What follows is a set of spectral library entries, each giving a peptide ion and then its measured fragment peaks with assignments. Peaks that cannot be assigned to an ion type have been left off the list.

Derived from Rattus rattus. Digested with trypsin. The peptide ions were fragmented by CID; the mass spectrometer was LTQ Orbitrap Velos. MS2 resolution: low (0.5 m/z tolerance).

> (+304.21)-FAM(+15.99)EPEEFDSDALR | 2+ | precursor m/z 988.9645
m/z = 359.32; abundance = 1.000; ann = y3
m/z = 1178.64; abundance = 0.417; ann = y10
m/z = 561.40; abundance = 0.228; ann = y5
m/z = 360.30; abundance = 0.158; ann = y3 isotope
m/z = 452.35; abundance = 0.141; ann = b1
m/z = 1179.70; abundance = 0.133; ann = y10 isotope
m/z = 1672.77; abundance = 0.111; ann = b12-NH3
m/z = 1673.79; abundance = 0.097; ann = b12-NH3 isotope
m/z = 562.40; abundance = 0.092; ann = y5 isotope
m/z = 823.57; abundance = 0.088; ann = y7
m/z = 1417.67; abundance = 0.085; ann = b9 isotope
m/z = 1416.78; abundance = 0.083; ann = b9
m/z = 799.51; abundance = 0.082; ann = b4
m/z = 424.42; abundance = 0.073; ann = a1
m/z = 1454.61; abundance = 0.064; ann = y12
m/z = 1525.85; abundance = 0.059; ann = y13
m/z = 342.29; abundance = 0.058; ann = y3-NH3
m/z = 1307.60; abundance = 0.058; ann = y11
m/z = 952.63; abundance = 0.045; ann = y8
m/z = 670.37; abundance = 0.041; ann = b3
m/z = 523.43; abundance = 0.035; ann = b2
m/z = 1308.45; abundance = 0.033; ann = y11 isotope
m/z = 453.31; abundance = 0.033; ann = b1 isotope
m/z = 1283.79; abundance = 0.031; ann = b8-H2O
m/z = 1154.72; abundance = 0.029; ann = b7
m/z = 676.45; abundance = 0.026; ann = y6
Posterior probability: 0.99

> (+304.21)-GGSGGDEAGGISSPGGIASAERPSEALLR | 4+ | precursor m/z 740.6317
m/z = 899.86; abundance = 1.000; ann = y18^2
m/z = 812.83; abundance = 0.462; ann = y16^2
m/z = 856.37; abundance = 0.439; ann = y17^2
m/z = 1049.48; abundance = 0.383; ann = b10
m/z = 525.36; abundance = 0.248; ann = b10^2
m/z = 581.97; abundance = 0.234; ann = b11^2
m/z = 625.51; abundance = 0.219; ann = b12^2
m/z = 1050.52; abundance = 0.180; ann = b10 isotope
m/z = 1013.38; abundance = 0.138; ann = y21^2
m/z = 935.54; abundance = 0.097; ann = b8
m/z = 864.55; abundance = 0.097; ann = b7
m/z = 984.87; abundance = 0.094; ann = y20^2
m/z = 936.82; abundance = 0.090; ann = b20-H2O^2
m/z = 496.98; abundance = 0.087; ann = b9^2
m/z = 992.47; abundance = 0.059; ann = b9
m/z = 865.47; abundance = 0.038; ann = b7 isotope
m/z = 956.13; abundance = 0.031; ann = y19^2
m/z = 620.31; abundance = 0.029; ann = b5
m/z = 688.45; abundance = 0.026; ann = y6
m/z = 419.32; abundance = 0.025; ann = b2
m/z = 362.30; abundance = 0.024; ann = b1
m/z = 1031.47; abundance = 0.022; ann = b10-H2O
Posterior probability: 0.99

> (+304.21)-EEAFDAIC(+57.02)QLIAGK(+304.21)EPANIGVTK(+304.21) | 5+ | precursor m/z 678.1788
m/z = 552.38; abundance = 1.000; ann = y2
m/z = 451.38; abundance = 0.641; ann = y1
m/z = 741.58; abundance = 0.604; ann = b10^2
m/z = 798.18; abundance = 0.354; ann = b11^2
m/z = 708.52; abundance = 0.301; ann = y4
m/z = 833.74; abundance = 0.301; ann = b12^2
m/z = 967.53; abundance = 0.201; ann = b6
m/z = 553.35; abundance = 0.199; ann = y2 isotope
m/z = 1080.59; abundance = 0.179; ann = b7
m/z = 634.46; abundance = 0.164; ann = b3 or y3-NH3
m/z = 598.53; abundance = 0.161; ann = y12^3
m/z = 651.51; abundance = 0.152; ann = y3
m/z = 709.60; abundance = 0.134; ann = y4 isotope
m/z = 540.96; abundance = 0.126; ann = b7^2
m/z = 690.50; abundance = 0.122; ann = y4-H2O
m/z = 968.58; abundance = 0.116; ann = b6 isotope
m/z = 452.37; abundance = 0.109; ann = y1 isotope
m/z = 1081.64; abundance = 0.095; ann = b7 isotope
m/z = 716.55; abundance = 0.091; ann = y15^3
m/z = 1142.53; abundance = 0.091; ann = b15^2
m/z = 276.71; abundance = 0.086; ann = y2^2
m/z = 821.45; abundance = 0.071; ann = y5
m/z = 534.42; abundance = 0.070; ann = y2-H2O
m/z = 896.53; abundance = 0.069; ann = b5
Posterior probability: 0.99

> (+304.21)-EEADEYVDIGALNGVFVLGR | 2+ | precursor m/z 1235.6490
m/z = 749.45; abundance = 1.000; ann = b4
m/z = 1429.99; abundance = 0.868; ann = y14
m/z = 1721.94; abundance = 0.827; ann = y16
m/z = 1102.60; abundance = 0.733; ann = y11
m/z = 1907.92; abundance = 0.680; ann = y18
m/z = 1041.56; abundance = 0.667; ann = b6
m/z = 1909.12; abundance = 0.615; ann = y18 isotope
m/z = 1368.61; abundance = 0.510; ann = b9
m/z = 1045.70; abundance = 0.441; ann = y10
m/z = 1430.81; abundance = 0.434; ann = y14 isotope
m/z = 1609.93; abundance = 0.432; ann = b12
m/z = 1140.60; abundance = 0.423; ann = b7
m/z = 1592.94; abundance = 0.362; ann = y15
m/z = 1723.03; abundance = 0.298; ann = y16 isotope
m/z = 1330.92; abundance = 0.289; ann = y13
m/z = 878.41; abundance = 0.270; ann = b5
m/z = 1891.10; abundance = 0.269; ann = y18-NH3
m/z = 434.31; abundance = 0.261; ann = b1
m/z = 750.47; abundance = 0.251; ann = b4 isotope
m/z = 634.40; abundance = 0.226; ann = b3
m/z = 1255.59; abundance = 0.211; ann = b8
m/z = 747.68; abundance = 0.167; ann = y7
m/z = 426.39; abundance = 0.163; ann = y4-H2O
m/z = 1496.67; abundance = 0.156; ann = b11
m/z = 1103.74; abundance = 0.141; ann = y11 isotope
Posterior probability: 0.90

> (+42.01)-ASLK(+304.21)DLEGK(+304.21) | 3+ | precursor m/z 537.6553
m/z = 508.36; abundance = 1.000; ann = y2
m/z = 637.44; abundance = 0.966; ann = y3
m/z = 431.44; abundance = 0.479; ann = b5^2
m/z = 552.47; abundance = 0.396; ann = b7^2
m/z = 488.00; abundance = 0.359; ann = b6^2
m/z = 861.56; abundance = 0.333; ann = b5
m/z = 500.15; abundance = 0.193; ann = y8^3
m/z = 638.41; abundance = 0.177; ann = y3 isotope
m/z = 509.34; abundance = 0.135; ann = y2 isotope
m/z = 862.54; abundance = 0.110; ann = b5 isotope
m/z = 451.43; abundance = 0.093; ann = y1
m/z = 746.54; abundance = 0.089; ann = b4
m/z = 201.14; abundance = 0.070; ann = b2
m/z = 373.96; abundance = 0.065; ann = b4^2
m/z = 619.42; abundance = 0.059; ann = y3-H2O
m/z = 649.55; abundance = 0.059; ann = y6^2
m/z = 865.55; abundance = 0.049; ann = y5
m/z = 296.28; abundance = 0.036; ann = b3-H2O
m/z = 974.61; abundance = 0.034; ann = b6
m/z = 750.53; abundance = 0.031; ann = y4
m/z = 314.27; abundance = 0.023; ann = b3
m/z = 452.41; abundance = 0.022; ann = y1 isotope
m/z = 747.57; abundance = 0.018; ann = b4 isotope
Posterior probability: 0.99

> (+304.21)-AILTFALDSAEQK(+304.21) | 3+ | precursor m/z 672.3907
m/z = 451.41; abundance = 1.000; ann = y1
m/z = 708.52; abundance = 0.953; ann = y3
m/z = 921.63; abundance = 0.683; ann = b6
m/z = 579.43; abundance = 0.633; ann = y2
m/z = 461.42; abundance = 0.536; ann = a2 or b6^2
m/z = 610.06; abundance = 0.484; ann = b9-H2O^2
m/z = 619.06; abundance = 0.457; ann = b9^2
m/z = 517.81; abundance = 0.423; ann = b7^2
m/z = 645.65; abundance = 0.416; ann = b10-H2O^2
m/z = 850.61; abundance = 0.396; ann = b5
m/z = 602.49; abundance = 0.326; ann = b3
m/z = 489.38; abundance = 0.323; ann = b2
m/z = 779.53; abundance = 0.318; ann = y4
m/z = 1034.72; abundance = 0.295; ann = b7
m/z = 709.57; abundance = 0.250; ann = y3 isotope
m/z = 703.57; abundance = 0.247; ann = b4
m/z = 866.59; abundance = 0.233; ann = y5
m/z = 922.61; abundance = 0.229; ann = b6 isotope
m/z = 981.58; abundance = 0.200; ann = y6
m/z = 690.50; abundance = 0.192; ann = y3-H2O
m/z = 719.18; abundance = 0.178; ann = b11^2
m/z = 1149.72; abundance = 0.172; ann = b8
m/z = 575.56; abundance = 0.167; ann = b8^2
m/z = 376.37; abundance = 0.164; ann = b1
m/z = 1035.72; abundance = 0.139; ann = b7 isotope
m/z = 548.14; abundance = 0.128; ann = y7^2
m/z = 685.56; abundance = 0.126; ann = b4-H2O
m/z = 452.37; abundance = 0.124; ann = y1 isotope
m/z = 561.40; abundance = 0.122; ann = y2-H2O
m/z = 851.64; abundance = 0.111; ann = b5 isotope
m/z = 963.57; abundance = 0.100; ann = y6-H2O
m/z = 774.27; abundance = 0.096; ann = b12-H2O^2
m/z = 580.46; abundance = 0.093; ann = y2 isotope
m/z = 761.53; abundance = 0.079; ann = y4-H2O
m/z = 1150.68; abundance = 0.079; ann = b8 isotope
m/z = 425.95; abundance = 0.078; ann = b5^2
m/z = 867.61; abundance = 0.078; ann = y5 isotope
m/z = 1236.70; abundance = 0.076; ann = b9
m/z = 780.63; abundance = 0.076; ann = y4 isotope
m/z = 490.32; abundance = 0.068; ann = b2 isotope
m/z = 539.02; abundance = 0.066; ann = y7-H2O^2
m/z = 849.60; abundance = 0.064; ann = y5-NH3
m/z = 1094.66; abundance = 0.064; ann = y7
m/z = 707.61; abundance = 0.062; ann = y10^2
Posterior probability: 0.99